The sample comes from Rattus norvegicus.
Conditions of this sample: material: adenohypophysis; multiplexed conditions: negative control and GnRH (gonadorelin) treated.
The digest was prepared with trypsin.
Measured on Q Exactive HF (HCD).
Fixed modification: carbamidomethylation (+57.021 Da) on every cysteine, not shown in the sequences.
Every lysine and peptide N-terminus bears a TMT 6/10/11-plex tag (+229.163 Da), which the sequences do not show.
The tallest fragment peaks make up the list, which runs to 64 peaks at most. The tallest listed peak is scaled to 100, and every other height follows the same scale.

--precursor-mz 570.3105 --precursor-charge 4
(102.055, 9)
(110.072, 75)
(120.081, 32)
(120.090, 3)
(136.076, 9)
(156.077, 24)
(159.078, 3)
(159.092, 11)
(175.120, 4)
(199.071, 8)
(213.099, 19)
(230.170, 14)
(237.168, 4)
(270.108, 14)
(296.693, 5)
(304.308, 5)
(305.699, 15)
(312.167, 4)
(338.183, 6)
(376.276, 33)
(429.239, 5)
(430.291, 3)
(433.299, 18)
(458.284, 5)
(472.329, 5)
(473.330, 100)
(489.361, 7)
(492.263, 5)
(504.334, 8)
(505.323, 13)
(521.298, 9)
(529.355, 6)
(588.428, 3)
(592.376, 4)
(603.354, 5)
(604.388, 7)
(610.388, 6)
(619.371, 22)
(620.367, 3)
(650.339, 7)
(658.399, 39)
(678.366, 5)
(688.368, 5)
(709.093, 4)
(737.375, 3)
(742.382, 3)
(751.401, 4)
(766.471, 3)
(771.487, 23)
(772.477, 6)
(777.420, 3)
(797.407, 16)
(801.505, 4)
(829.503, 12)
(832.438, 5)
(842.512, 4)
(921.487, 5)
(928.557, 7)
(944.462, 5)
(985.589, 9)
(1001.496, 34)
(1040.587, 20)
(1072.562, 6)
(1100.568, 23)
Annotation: 376.276 -> y(1); 433.299 -> y(2); 504.334 -> y(3); 777.420 -> y(6); 619.371 -> b(3); 429.239 -> b(5)^2; 521.298 -> b(7)^2; 751.401 -> b(11)^2; 742.382 -> b(11)-H2O^2; 102.055 -> Imm-E; 110.072 -> Imm-H; 120.081 -> Imm-F; 230.170 -> cleaved tag
Putative IDs:
* EIFTHLAPFSEASDAGK (good, 90%)
Molecular formula: C98[13C]8H162N22[15N]2O31; Calculated monoisotopic mass: 2277.2047 Da; Precursor error: +3.6 ppm; Neutral mass: 2277.213 Da
Likely co-fragmented peptide: FDASFFGVHPK (3+), giving 473.330 -> y(2); 492.263 -> b(2); 610.388 -> y(3); 650.339 -> b(4); 797.407 -> b(5); 1001.496 -> b(7); 1100.568 -> b(8)